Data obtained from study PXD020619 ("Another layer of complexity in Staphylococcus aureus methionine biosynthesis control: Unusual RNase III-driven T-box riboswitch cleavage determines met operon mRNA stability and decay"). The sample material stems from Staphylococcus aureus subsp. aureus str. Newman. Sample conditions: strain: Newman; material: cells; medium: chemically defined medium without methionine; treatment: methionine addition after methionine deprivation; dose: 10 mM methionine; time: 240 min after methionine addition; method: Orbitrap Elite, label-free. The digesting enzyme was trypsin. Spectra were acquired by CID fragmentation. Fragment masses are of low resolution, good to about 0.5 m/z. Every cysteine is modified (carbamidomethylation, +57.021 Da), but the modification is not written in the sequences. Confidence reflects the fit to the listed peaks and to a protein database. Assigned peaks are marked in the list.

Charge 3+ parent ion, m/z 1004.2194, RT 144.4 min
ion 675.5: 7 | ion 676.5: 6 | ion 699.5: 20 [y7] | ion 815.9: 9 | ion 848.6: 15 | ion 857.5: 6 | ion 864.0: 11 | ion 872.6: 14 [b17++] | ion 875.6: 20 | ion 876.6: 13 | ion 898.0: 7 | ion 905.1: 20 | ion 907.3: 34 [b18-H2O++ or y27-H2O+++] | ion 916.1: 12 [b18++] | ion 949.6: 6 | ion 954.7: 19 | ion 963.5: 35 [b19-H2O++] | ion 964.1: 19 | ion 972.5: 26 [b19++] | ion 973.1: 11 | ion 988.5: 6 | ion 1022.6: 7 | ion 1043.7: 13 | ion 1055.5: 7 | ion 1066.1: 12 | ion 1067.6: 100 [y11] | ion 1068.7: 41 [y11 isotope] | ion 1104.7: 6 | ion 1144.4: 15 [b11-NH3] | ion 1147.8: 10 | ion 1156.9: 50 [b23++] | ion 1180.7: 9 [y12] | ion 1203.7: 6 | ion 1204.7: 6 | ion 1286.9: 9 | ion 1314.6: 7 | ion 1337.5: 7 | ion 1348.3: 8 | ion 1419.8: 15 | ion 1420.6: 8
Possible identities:
* SEGMILSAEKDGVLTLVSLPSAIPN[Deamidated]GAVIK (40%)